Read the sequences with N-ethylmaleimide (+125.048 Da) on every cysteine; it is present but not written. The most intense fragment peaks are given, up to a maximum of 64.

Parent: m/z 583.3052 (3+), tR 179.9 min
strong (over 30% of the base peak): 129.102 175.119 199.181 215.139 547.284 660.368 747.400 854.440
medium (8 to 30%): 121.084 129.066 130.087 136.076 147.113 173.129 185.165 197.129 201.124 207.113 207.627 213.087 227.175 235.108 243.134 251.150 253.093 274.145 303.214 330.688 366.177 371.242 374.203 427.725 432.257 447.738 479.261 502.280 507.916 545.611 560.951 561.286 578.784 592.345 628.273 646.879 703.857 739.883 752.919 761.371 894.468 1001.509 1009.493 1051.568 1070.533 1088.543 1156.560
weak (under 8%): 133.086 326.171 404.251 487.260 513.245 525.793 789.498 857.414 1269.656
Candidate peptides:
1. LLDHLFDFSIDEKR [high, 99%]
PTMs: none
Theoretical neutral mass: 1746.8941 Da
Precursor mass error: -0.2 ppm
Intensity explained: 65%
Backbone bonds with an ion: 13 of 13
Protein: Insulin-degrading enzyme (Ide, P22817)
Position in protein: 618-631
Order not shown by the fragments: none
Fragment annotation: y1+ = 175.119; y2+ = 303.214; y3+ = 432.257; y4+ = 547.284; y4++ = 274.145; y5+ = 660.368; y5++ = 330.688; y6+ = 747.400; y6++ = 374.203; y7+ = 894.468; y7++ = 447.738; y8+ = 1009.493; y9+ = 1156.560; y9++ = 578.784; y10+ = 1269.656; y11++ = 703.857; y12++ = 761.371; y12+++ = 507.916; y13+++ = 545.611; b2+ = 227.175; b4+ = 479.261; b5+ = 592.345; b7+ = 854.440; b7++ = 427.725; b8+ = 1001.509; b9+ = 1088.543; y3-H2O++ = 207.627; b9-H2O+ = 1070.533; a2+ = 199.181; int. SI-CO = 173.129; int. SI = 201.124; int. FS-CO = 207.113; int. FS = 235.108; int. HL = 251.150; int. DH = 253.093; int. LDH = 366.177; int. DHLF = 513.245

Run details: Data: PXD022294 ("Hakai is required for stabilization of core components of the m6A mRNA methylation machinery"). Species of origin: Drosophila melanogaster. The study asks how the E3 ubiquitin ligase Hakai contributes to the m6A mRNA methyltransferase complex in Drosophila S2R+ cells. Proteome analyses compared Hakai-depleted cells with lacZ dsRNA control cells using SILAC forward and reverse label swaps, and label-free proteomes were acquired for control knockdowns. Sample conditions: strain: S2R+; material: cells; genotype: control knockdown (lacZ dsRNA). Peptides were produced with trypsin as the protease. These are HCD spectra acquired on Q Exactive Plus.